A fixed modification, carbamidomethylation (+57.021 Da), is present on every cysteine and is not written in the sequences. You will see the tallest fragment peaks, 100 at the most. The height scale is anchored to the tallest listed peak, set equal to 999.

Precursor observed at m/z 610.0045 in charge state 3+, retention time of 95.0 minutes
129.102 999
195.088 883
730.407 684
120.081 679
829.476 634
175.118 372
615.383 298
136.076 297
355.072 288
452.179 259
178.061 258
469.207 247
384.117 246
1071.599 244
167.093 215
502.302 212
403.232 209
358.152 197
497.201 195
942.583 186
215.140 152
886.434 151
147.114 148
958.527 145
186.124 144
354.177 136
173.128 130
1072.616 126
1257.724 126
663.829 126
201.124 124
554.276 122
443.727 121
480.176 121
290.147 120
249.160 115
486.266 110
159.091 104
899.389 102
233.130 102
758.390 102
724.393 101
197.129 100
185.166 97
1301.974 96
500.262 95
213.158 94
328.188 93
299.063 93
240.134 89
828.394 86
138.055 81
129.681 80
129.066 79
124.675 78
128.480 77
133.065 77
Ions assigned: no ion series assigned
Putative IDs: unknown

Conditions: The digesting enzyme was trypsin. Mass spectrometer used: Q Exactive HF.